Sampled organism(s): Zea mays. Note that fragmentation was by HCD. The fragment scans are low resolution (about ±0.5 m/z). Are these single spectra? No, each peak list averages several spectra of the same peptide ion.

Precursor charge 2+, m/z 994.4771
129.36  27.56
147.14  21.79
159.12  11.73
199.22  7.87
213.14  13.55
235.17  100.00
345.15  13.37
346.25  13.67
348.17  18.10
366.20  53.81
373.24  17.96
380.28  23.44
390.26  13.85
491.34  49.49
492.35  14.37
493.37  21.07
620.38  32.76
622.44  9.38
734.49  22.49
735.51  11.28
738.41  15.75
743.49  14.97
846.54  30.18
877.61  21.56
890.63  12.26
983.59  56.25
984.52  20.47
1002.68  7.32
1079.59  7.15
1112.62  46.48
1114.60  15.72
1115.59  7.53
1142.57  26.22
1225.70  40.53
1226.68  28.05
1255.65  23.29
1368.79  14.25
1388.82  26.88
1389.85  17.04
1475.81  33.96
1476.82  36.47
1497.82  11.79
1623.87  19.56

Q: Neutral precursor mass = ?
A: The expression (m/z − 1.00728) × 2 evaluates to 1986.940 Da.

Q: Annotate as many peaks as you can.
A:
147.14: y1
390.26: y3
491.34: y4
620.38: y5
846.54: y7
983.59: y8
1112.62: y9
1225.70: y10
1388.82: y11
1475.81: y12
738.41: y12^2
877.61: y14^2
235.17: b2
366.20: b3
1142.57: b9
1255.65: b10
1368.79: b11
1497.82: b12
373.24: y3-NH3
348.17: b3-H2O
1114.60: a9
984.52: y8 13C
1226.68: y10 13C
1389.85: y11 13C
1476.82: y12 13C

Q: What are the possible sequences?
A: SFMFSYLEHILETQDK [0.99]

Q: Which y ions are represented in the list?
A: y1, y3, y4, y5, y7, y8, y9, y10, y11, y12 and y14.

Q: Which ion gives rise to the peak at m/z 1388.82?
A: m/z 1388.82 is identified as y11, representing the last 11 residues (YLEHILETQDK), charge 1+.

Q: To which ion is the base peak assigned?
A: m/z 235.17 represents b2, namely the first 2 residues (SF), charge 1+.

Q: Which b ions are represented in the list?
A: b2, b3, b9, b10, b11 and b12.